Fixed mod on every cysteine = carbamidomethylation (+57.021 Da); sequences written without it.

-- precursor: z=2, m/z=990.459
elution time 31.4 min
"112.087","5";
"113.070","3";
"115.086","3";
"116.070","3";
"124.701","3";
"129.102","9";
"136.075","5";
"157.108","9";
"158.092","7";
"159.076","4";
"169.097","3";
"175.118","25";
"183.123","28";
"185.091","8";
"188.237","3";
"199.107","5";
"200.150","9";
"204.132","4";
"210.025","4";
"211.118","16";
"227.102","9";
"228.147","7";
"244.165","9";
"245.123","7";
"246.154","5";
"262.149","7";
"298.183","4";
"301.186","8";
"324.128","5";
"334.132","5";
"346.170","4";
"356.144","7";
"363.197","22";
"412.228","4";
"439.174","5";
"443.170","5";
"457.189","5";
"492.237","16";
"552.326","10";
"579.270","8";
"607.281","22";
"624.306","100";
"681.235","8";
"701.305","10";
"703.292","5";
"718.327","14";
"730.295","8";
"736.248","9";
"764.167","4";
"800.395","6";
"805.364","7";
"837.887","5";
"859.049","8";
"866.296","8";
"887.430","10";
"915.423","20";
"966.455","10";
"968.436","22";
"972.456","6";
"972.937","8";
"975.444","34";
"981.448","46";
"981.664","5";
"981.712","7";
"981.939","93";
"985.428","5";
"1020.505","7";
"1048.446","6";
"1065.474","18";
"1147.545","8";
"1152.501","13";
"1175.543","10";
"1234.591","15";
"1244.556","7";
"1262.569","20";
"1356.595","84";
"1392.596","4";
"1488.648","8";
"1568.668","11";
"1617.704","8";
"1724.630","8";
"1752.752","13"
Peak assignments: y1 (175.118) | y2 (262.149) | y3 (363.197) | y4 (492.237) | y6 (718.327) | y7 (805.364) | y8 (968.436) | y9 (1065.474) | y10 (1152.501) | y12 (1356.595) | y14 (1568.668) | y16 (1752.752) | b2 (228.147) | b4 (412.228) | b6 (624.306) | b9 (915.423) | b11 (1175.543) | b12 (1262.569) | b14 (1488.648) | b15 (1617.704) | y1-H2O (157.108) | y1-NH3 (158.092) | y2-NH3 (245.123) | y3-NH3 (346.170) | y6-NH3 (701.305) | y9-NH3 (1048.446) | b2-NH3 (211.118) | b6-NH3 (607.281) | b11-H2O(2+) (579.270) | b12-H2O (1244.556) | a2 (200.150) | a9 (887.430) | a11 (1147.545) | prec-H2O(2+) (981.448) | prec-NH3(2+) (981.939) | int(AP) (169.097) | int(PS) (185.091) | int(PE-CO) (199.107) | int(PE) (227.102) | int(PEE) (356.144) | int(PEET) (457.189) | int(PYSPEE) (703.292) | imm(R-NH3) (112.087) | imm(Y) (136.075)
Proposed peptide: RAPSPDGFSPYSPEETSR - 99%
Mods: none; Chemical formula: C85H126N24O31; Calculated mass: 1978.9021 Da; Share of listed intensity explained: 72%; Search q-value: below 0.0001; Protein match: Mitogen-activated protein kinase kinase kinase 1 (Map3k1, P53349); Organism: Mus musculus; Precursor neutral mass: 1978.903 Da

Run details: The sample was sourced from Mus musculus. Conditions of this sample: material: keratinocytes; genotype: Cre-inducible TurboID-MAP3K1 transgenic. Protease for the digest: trypsin. Instrument: Orbitrap Eclipse (fragmentation by HCD).